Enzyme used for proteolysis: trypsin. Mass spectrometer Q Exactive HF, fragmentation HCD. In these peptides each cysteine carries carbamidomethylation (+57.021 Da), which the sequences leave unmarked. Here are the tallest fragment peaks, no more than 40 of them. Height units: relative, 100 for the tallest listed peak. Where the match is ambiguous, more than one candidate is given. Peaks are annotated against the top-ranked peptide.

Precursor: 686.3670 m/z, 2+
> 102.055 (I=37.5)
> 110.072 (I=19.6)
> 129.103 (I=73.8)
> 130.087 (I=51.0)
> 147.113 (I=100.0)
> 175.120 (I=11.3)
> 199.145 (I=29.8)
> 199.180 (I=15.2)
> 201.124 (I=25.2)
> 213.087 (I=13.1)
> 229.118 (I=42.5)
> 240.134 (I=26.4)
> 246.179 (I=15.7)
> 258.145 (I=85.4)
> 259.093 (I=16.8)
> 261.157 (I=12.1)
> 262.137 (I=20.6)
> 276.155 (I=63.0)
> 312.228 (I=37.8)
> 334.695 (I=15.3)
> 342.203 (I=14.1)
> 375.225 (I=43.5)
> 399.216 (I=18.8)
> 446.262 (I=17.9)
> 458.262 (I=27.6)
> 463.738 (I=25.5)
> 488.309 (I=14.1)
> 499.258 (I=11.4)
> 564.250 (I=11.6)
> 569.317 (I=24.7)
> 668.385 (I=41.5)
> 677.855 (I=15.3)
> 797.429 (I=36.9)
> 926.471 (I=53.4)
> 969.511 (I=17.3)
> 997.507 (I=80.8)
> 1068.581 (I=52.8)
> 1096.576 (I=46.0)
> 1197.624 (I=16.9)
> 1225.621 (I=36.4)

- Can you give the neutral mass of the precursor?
  First m/z − 1.00728, then × 2: 1370.719 Da.

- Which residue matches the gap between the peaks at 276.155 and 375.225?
  The match is valine (V): gap 99.070, residue mass 99.068.

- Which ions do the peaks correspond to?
  - y1, 147.113
- y2-H2O, 258.145
- b9, 997.507
- y1-H2O, 129.103
- y2, 276.155
- b8, 926.471
- a10, 1068.581
- y1-NH3, 130.087
- b10, 1096.576
- y3, 375.225
- internal VE, 229.118
- b6, 668.385
- E immonium, 102.055
- b7, 797.429
- b11, 1225.621
- b8(2+), 463.738
- internal VE-CO, 201.124
- b7(2+), 399.216
- y4, 446.262
- a9, 969.511
- y11-H2O, 1197.624
- internal EE, 259.093
- b6(2+), 334.695
- prec-NH3(2+), 677.855
- b9(2+), 499.258

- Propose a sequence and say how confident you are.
    RQLQAAEEAVEK (99%)

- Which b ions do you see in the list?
  b6, b7, b8, b9, b10 and b11.